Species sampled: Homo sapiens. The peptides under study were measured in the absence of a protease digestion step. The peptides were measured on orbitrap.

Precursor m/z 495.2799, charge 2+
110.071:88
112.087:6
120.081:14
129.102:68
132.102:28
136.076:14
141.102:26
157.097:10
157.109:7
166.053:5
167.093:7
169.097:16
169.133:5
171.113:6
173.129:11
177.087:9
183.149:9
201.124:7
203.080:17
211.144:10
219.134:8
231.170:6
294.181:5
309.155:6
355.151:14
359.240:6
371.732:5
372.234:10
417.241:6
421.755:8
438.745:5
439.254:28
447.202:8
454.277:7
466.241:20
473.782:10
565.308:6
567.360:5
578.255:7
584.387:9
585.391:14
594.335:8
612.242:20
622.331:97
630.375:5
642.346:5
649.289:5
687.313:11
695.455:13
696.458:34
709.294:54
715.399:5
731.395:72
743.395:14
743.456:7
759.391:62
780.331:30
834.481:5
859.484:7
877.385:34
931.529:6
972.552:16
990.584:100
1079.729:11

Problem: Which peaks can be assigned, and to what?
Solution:
  110.071 immonium H
  112.087 immonium R-NH3
  132.102 y1
  231.170 y2
  466.241 b4
  565.308 b5
  594.335 a6
  622.331 b6
  731.395 a7
  759.391 b7

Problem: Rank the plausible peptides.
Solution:
1. RPPDVGHVL (confidence 99%)

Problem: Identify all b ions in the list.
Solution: b4, b5, b6 and b7.